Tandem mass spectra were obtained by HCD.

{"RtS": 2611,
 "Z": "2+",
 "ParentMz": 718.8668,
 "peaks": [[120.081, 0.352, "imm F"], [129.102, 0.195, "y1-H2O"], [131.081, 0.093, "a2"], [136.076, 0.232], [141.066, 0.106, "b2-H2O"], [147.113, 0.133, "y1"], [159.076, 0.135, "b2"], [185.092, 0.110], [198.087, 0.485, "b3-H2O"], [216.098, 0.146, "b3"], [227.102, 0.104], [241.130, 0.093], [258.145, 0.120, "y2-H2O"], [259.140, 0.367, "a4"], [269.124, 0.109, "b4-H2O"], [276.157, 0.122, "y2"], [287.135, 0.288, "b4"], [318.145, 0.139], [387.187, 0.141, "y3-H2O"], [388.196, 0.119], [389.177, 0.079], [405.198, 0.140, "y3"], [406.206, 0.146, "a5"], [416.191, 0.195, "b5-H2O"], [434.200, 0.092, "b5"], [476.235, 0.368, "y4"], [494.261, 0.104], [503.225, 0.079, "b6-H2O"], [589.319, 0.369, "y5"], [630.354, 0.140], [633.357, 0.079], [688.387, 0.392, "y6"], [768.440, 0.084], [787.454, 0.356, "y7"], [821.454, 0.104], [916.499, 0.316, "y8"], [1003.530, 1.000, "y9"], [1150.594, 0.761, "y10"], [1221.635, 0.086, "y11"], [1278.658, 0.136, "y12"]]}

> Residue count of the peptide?
Residue count: 14.

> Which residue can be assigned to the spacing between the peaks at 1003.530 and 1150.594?
Between the peaks lies a gap of 147.064, matching phenylalanine (F), for which the residue mass is 147.068.

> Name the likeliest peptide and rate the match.
GTGAFSEVVLAEEK
Probability: 99%

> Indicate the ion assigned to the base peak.
m/z 1003.530 is labelled y9, which refers to the last 9 residues (SEVVLAEEK), charge 1+.